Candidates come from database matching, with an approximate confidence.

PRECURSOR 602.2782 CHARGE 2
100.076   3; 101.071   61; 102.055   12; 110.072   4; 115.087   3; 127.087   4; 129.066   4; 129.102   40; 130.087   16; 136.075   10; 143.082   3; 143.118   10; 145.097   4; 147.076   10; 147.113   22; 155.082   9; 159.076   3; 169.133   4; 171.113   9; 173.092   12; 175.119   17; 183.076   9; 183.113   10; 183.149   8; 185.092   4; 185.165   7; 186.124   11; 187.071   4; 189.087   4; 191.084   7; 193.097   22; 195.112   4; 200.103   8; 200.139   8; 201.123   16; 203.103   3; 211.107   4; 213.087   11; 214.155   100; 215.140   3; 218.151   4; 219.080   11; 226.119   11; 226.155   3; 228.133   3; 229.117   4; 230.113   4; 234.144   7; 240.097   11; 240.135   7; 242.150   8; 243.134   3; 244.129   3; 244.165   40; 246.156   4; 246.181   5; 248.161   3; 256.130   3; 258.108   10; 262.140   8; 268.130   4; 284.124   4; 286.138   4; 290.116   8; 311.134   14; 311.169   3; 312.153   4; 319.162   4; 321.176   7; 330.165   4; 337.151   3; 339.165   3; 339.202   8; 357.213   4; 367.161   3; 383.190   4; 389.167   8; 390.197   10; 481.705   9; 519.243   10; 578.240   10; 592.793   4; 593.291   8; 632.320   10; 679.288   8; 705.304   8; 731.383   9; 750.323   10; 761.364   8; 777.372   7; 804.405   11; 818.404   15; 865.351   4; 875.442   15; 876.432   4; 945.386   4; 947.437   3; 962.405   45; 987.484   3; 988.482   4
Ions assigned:
* 147.11 = y1
* 262.14 = y2
* 578.24 = y5
* 679.29 = y6
* 750.32 = y7
* 865.35 = y8
* 962.41 = y9
* 481.71 = y9++
* 129.07 = b1
* 242.15 = b2
* 339.20 = b3
* 129.10 = y1-H2O
* 130.09 = y1-NH3
* 244.13 = y2-H2O
* 945.39 = y9-NH3
* 101.07 = a1
* 214.16 = a2
* 284.12 = internal PDA
Top candidate: [Carbamidomethyl]-ALPDATSNDDK
Confidence: 85%
Next best: another sequence or form, probability 15%
PTMs: carbamidomethylation on the N-terminus
Molecular formula: C48H78N14O22
Precursor mass error: +0.3 ppm
Bonds covered: 8 of 10
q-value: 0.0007
Protein: ACB domain-containing protein (D9Q98_006846, A0A9D4YU83)
Neutral mass: 1202.542 Da

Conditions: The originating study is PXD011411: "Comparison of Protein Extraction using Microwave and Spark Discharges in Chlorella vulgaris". Sample from Chlorella vulgaris. Conditions of this sample: material: whole cells; treatment: spark discharge; extract: pellet; time: directly processed. Protease: trypsin. For these measurements the instrument was Q Exactive and fragmentation was done by HCD.